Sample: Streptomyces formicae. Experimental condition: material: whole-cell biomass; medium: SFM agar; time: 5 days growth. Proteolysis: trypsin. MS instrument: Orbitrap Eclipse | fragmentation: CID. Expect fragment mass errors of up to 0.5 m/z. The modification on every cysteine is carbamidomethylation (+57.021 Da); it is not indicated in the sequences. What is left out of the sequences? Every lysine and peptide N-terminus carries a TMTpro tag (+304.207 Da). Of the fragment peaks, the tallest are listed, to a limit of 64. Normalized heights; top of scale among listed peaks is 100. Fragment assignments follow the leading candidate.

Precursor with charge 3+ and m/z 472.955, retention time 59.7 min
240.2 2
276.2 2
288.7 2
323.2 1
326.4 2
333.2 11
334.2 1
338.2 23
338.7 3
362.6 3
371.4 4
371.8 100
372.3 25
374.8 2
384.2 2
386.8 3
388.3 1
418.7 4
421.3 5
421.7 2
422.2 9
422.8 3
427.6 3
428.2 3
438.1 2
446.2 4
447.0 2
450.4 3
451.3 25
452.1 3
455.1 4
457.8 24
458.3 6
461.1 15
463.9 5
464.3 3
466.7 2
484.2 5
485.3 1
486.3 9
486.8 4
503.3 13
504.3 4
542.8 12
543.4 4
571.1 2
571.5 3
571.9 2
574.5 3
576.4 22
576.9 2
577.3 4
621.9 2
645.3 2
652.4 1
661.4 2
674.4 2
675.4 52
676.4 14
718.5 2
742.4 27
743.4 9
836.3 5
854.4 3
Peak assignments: 276.2 y2 +TR, 333.2 y3 +G, 446.2 y4 +L, 503.3 y5 +G, 645.3 y7 +AA, 742.4 y8 +P, 371.8 y8²⁺, 421.3 y9²⁺ +V, 576.4 b3 +TAV, 675.4 b4 +V, 338.2 b4²⁺, 422.2 b6²⁺ +PA, 457.8 b7²⁺ +A, 542.8 b9²⁺ +GL, 571.5 b10²⁺ +G, 428.2 y4-H2O, 486.3 b8²⁺ or y5-NH3, 504.3 y5 13C, 676.4 b4 13C, 743.4 y8 13C
Best hit: TAVVPAAGLGTR (99%)
Monoisotopic mass: 1415.8421 Da
Matched intensity: 67%
Bond coverage: 8 of 11
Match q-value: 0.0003
Protein match: UTP--glucose-1-phosphate uridylyltransferase (KY5_0696c, A0A291Q2M0)
Protein positions: 9-20
Species: Streptomyces formicae
Neutral mass: 1415.843 Da
Residues whose order the peaks leave open: T1-V3, T11-R12